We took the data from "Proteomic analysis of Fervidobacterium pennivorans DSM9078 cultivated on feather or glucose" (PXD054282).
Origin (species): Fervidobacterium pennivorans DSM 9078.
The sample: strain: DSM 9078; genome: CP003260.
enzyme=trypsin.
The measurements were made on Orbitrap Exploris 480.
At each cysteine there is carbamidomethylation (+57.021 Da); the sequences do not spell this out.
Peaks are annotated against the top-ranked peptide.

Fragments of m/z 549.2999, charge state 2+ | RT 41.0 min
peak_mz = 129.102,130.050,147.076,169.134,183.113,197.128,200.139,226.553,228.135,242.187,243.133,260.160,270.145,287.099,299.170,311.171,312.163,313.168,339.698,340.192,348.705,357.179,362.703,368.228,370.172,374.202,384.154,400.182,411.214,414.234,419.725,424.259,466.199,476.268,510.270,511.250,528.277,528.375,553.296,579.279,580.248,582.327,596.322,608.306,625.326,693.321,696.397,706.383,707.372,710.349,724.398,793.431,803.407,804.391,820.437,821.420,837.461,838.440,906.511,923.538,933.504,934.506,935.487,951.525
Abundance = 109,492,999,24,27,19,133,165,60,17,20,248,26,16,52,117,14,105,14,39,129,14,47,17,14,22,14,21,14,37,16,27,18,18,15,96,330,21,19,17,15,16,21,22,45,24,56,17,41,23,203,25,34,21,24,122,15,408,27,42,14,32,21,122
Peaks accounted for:
- y1 +Q, 147.076
- y2 +I, 260.160
- y3 +N, 374.202
- b2 +KL, 242.187
- b4 +GD, 414.234
- b5 +N, 528.277
- b6 +P, 625.326
- b6++, 313.168
- b7 +V, 724.398
- b7++, 362.703
- b8 +N, 838.440
- b8++, 419.725
- b9 +I, 951.525
- b9++, 476.268
- y1-NH3, 130.050
- y2-NH3, 243.133
- y3-NH3, 357.179
- y5-NH3, 553.296
- b5-H2O, 510.270
- b5-NH3, 511.250
- b6-NH3, 608.306
- b7-H2O, 706.383
- b7-NH3, 707.372
- b8-H2O, 820.437
- b8-NH3, 821.420
- b8-NH3++, 411.214
- b9-NH3, 934.506
- int. PV-CO, 169.134
- int. PV, 197.128
- int. NI-CO, 200.139
- int. NI, 228.135
- int. GDN, 287.099
- int. NPV, 311.171
- int. GDNP, 384.154
- int. LGDN, 400.182
Proposed peptide: KLGDNPVNIQ
P(correct): 99%
Alternative assignments: n/a
Precursor mass error: -2.2 ppm; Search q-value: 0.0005; Protein match: Rubrerythrin (Ferpe_0520, H9UAW5); Measured neutral mass: 1096.585 Da; Termini: one end was not made by the enzyme; Stretches of unproven order: K1-L2, G3-D4